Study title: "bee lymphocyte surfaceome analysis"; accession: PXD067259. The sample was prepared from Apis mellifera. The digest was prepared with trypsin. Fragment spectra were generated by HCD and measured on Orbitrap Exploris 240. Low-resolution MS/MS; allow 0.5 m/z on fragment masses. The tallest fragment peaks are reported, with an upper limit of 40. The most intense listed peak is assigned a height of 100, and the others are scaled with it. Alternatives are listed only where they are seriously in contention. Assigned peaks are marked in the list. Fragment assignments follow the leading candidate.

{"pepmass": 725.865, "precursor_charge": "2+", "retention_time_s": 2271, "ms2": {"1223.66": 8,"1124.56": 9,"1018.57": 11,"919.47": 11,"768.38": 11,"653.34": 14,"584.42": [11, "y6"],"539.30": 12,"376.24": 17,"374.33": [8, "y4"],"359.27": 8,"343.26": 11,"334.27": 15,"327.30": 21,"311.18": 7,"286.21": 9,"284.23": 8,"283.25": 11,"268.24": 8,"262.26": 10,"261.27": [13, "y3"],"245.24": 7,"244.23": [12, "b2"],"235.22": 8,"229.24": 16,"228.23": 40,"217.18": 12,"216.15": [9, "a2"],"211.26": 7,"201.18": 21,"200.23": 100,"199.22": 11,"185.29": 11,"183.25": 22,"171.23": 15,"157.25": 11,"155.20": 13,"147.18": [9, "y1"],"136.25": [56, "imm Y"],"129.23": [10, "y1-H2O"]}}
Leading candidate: NEPFTDYPLLGGK - probable
Mods: none
Calculated monoisotopic mass: 1449.7140 Da
Matched intensity: 21%
Cleavages seen: 5 of 12
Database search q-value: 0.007
From protein: Phosphatidylinositol transfer protein alpha isoform (552183, A0A7M7RA53)
Location: 44-56
Observed mass: 1449.715 Da
Residues the ladder does not order: N1-E2, P3-Y7, P8-L9